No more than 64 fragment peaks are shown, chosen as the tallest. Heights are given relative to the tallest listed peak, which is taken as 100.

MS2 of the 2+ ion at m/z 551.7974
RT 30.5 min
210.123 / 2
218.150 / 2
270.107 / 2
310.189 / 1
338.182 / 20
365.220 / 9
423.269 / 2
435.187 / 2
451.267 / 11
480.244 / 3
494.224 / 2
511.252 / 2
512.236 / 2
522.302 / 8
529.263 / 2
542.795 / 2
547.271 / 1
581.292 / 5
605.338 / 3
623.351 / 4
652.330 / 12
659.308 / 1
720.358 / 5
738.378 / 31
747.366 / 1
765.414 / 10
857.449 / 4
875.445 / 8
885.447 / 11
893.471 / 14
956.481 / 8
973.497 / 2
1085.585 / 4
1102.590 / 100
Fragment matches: no assignments
Putative peptide: unidentified
Neutral mass: 1101.580 Da

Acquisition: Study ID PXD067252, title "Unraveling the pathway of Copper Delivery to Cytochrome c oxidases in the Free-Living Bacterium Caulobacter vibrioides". Sample from Caulobacter vibrioides NA1000. Conditions of this sample: strain: NA1000; material: whole cells. The digesting enzyme was trypsin. Instrument = timsTOF Pro.